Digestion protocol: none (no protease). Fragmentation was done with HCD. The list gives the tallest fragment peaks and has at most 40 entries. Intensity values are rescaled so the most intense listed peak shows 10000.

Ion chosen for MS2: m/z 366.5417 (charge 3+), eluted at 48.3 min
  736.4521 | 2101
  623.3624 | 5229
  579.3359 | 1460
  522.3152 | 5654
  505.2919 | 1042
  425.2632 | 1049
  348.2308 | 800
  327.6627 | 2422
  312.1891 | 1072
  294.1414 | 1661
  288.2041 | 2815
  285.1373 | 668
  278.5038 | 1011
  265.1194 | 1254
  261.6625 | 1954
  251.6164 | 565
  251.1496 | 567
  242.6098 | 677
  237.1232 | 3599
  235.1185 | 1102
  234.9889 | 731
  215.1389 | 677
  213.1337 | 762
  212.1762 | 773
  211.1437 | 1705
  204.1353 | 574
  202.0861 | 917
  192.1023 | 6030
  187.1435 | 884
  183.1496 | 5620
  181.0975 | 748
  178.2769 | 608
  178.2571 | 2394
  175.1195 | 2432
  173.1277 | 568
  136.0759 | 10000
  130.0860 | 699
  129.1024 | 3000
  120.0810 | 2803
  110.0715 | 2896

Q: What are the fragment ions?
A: y1 +R = 175.1195; y2 +L = 288.2041; y3 +H = 425.2632; y3(2+) = 213.1337; y4 +P = 522.3152; y4(2+) = 261.6625; y5 +T = 623.3624; y5(2+) = 312.1891; y6 +I = 736.4521; y7(3+) +P = 278.5038; b2 +YT = 265.1194; y4-17 = 505.2919; a2 = 237.1232; int PI-28 = 183.1496; int IT-28 = 187.1435; int PI = 211.1437; int IT = 215.1389; int PH = 235.1185; int HL = 251.1496; imm H = 110.0715; imm Y = 136.0759

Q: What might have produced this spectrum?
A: YTPITPHLR (almost certain, 99%)